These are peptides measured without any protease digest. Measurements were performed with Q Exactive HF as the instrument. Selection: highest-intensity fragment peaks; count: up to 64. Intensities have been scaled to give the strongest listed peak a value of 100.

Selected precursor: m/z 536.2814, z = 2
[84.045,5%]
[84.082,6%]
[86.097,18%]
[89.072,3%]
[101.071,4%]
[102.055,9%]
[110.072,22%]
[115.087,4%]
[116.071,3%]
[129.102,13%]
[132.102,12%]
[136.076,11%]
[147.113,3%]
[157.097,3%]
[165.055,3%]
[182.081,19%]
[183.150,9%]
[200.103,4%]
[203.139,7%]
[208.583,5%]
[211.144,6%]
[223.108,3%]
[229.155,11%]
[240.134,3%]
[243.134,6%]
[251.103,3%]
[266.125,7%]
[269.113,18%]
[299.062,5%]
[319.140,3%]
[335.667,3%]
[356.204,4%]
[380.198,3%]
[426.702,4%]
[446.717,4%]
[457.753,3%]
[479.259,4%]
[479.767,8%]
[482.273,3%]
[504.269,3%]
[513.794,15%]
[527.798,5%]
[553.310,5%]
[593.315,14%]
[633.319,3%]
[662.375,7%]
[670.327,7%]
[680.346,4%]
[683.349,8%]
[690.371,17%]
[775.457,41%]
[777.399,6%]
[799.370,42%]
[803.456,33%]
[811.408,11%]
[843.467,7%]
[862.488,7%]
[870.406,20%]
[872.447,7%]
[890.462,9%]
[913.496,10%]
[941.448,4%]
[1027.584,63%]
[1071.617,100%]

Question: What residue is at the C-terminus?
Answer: The residue is tyrosine (Y).

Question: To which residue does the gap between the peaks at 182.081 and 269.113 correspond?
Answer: The two peaks differ by 87.032; this matches serine (S), residue mass 87.032.

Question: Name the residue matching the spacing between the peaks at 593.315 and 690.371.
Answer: The gap equals 97.056 and corresponds to proline (P), which has a residue mass of 97.053.

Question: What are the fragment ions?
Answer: 84.045 = immonium Q-NH3; 84.082 = immonium K-NH3; 86.097 = immonium L/I; 101.071 = immonium Q; 110.072 = immonium H; 136.076 = immonium Y; 182.081 = y(1); 251.103 = y(2)-H2O; 266.125 = b(2); 269.113 = y(2); 504.269 = b(4)-H2O; 593.315 = b(5); 662.375 = a(6); 690.371 = b(6); 775.457 = a(7); 803.456 = b(7)

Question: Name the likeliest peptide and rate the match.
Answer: HQKQAPISY
Probability: 0.99
Alternatives: none